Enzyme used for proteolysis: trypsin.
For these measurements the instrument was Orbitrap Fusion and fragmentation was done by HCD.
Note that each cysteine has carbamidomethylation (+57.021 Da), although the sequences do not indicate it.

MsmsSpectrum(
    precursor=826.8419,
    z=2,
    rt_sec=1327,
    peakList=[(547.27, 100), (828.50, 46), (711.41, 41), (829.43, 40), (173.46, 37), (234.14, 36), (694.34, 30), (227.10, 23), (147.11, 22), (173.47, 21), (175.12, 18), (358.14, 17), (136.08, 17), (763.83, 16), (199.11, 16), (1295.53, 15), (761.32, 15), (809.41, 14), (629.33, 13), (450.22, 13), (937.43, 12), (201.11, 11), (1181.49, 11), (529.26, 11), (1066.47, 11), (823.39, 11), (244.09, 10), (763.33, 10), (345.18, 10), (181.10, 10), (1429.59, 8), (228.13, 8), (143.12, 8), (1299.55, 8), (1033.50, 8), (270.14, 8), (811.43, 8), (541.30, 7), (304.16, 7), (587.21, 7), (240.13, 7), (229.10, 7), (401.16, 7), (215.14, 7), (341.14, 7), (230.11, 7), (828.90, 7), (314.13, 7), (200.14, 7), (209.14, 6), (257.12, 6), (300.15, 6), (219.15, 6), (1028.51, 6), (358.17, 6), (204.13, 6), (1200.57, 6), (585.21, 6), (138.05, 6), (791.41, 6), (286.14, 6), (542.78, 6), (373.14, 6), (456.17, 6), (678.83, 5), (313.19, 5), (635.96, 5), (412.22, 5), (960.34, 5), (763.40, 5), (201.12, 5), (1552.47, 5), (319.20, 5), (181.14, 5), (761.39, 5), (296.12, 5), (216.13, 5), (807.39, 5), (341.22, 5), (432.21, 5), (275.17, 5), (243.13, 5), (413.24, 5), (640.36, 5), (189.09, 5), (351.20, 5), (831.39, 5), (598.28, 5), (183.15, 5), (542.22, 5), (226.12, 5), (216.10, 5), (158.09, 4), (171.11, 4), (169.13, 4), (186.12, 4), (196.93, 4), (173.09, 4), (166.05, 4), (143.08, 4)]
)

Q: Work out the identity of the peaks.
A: 147.11 y1+ +K, 234.14 y2+ +S, 450.22 y4+ +SE, 547.27 y5+ +P, 694.34 y6+ +F, 823.39 y7+ +E, 937.43 y8+ +N, 1066.47 y9+ +E, 1181.49 y10+ +D, 1295.53 y11+ +N, 761.32 y13++ +PE, 229.10 b2+ +MP, 358.14 b3+ +E, 587.21 b5+ +ND, 216.13 y2-H2O+, 345.18 y3-H2O+, 432.21 y4-H2O+, 529.26 y5-H2O+, 201.11 a2+, 296.12 internal PSE-H2O, 314.13 internal PSE, 341.14 internal PEN, 373.14 internal ENE, 401.16 internal PSES, 456.17 internal PEND, 585.21 internal PENDE

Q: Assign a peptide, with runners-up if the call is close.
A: MPENDENEFPSESK (99%)

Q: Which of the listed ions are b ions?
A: b2, b3 and b5.